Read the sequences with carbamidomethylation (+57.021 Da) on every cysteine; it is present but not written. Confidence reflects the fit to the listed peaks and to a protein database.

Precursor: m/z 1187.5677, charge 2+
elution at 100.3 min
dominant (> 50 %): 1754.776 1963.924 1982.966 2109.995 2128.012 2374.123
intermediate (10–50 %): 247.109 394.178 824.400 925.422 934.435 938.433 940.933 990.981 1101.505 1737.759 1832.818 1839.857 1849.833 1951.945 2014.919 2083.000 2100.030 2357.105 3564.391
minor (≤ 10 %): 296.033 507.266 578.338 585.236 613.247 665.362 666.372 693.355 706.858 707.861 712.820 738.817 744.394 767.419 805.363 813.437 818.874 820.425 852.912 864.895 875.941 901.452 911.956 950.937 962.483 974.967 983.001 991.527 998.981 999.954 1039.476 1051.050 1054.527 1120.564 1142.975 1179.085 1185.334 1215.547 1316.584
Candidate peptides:
- LVHDDIMNYNTFSGFLLFPM 99%
Mods: none
Elemental formula: C111H160N24O30S2
Matched intensity: 65%
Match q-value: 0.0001
Source protein: Complement C1q-like protein 2 (LOC115171124, A0A673WHS9)
Observed mass: 2373.121 Da
Order not shown by the fragments: L1-I6, F12-G14, P19-M20
Assignments:
247.109,y2
394.178,y3
507.266,y4
665.362,a6
693.355,b6
767.419,y6
824.400,b7
925.422,b16-H2O++
934.435,b16++
938.433,b8
990.981,b17++
1101.505,b9
1215.547,b10
1316.584,b11
1737.759,b15-NH3
1754.776,b15
1849.833,b16-H2O
1963.924,b17-NH3
2100.030,a18
2109.995,b18-H2O
2128.012,b18
2374.123,parent

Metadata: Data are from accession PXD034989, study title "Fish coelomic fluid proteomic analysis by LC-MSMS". The peptides result from digestion with trypsin. MS instrument: timsTOF Pro.